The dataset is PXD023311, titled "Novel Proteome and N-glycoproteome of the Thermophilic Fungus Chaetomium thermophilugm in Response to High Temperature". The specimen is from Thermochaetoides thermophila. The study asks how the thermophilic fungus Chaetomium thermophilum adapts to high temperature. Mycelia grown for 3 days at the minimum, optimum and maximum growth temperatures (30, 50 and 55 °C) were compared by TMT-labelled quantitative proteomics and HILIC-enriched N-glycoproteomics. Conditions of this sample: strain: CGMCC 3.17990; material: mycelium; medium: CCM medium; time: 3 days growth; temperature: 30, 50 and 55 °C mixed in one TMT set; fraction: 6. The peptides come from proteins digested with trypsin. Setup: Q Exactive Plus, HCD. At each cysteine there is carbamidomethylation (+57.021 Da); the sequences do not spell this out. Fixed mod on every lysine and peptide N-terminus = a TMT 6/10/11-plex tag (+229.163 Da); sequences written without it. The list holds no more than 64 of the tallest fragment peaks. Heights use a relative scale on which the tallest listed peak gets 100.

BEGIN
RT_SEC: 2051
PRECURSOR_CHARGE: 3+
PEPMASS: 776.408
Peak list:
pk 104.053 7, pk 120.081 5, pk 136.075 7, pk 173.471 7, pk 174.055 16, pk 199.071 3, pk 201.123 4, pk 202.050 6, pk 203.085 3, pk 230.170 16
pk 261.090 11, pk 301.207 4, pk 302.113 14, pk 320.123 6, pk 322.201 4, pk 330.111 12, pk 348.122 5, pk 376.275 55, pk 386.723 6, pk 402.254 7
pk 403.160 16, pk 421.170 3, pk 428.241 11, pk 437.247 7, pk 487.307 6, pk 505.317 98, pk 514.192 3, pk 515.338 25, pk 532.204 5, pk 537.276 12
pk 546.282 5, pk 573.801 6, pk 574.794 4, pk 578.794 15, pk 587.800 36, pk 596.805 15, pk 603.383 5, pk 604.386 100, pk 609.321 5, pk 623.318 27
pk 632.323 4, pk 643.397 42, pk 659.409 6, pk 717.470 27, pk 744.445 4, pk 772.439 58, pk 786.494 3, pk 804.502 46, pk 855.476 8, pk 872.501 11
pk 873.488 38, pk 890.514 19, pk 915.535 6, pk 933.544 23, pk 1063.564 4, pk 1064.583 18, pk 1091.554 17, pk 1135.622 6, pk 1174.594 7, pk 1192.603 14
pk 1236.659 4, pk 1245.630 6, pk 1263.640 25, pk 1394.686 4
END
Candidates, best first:
  ATIQETW(diox)TAMESLVEK: very likely, 90%
PTMs: dioxidation on W7 | Molecular formula: C96[13C]8H169N21[15N]2O34S | Theoretical neutral mass: 2326.2132 Da | Matched intensity: 75% | Organism: Chaetomium thermophilum | Neutral mass: 2326.202 Da | Order not fixed by the main ion series: none
Matched peaks: y3 604.386; y2 505.317; b5 772.439; y1 376.275; y5 804.502; b4 643.397; b6 873.488; y4 717.470; b9 1263.640; b3 515.338; y6 933.544; y7 1064.583; b7 1091.554; whole tag 230.170; internal-TW(diox)T-18 403.160; b8 1192.603; internal-TW(diox)-18 302.113; internal-MES-18 330.111; internal-ME 261.090; b6-18 855.476; Imm-M 104.053; b8-18 1174.594; b2 402.254; y6-18 915.535; y2-18 487.307; b9-18 1245.630; internal-TW(diox) 320.123; y8 1135.622; internal-MES 348.122; a7 1063.564; a5 744.445; internal-SL 201.123; b10 1394.686; y9 1236.659; b1 301.207; y5-18 786.494; internal-AM 203.085; internal-TW(diox)T 421.170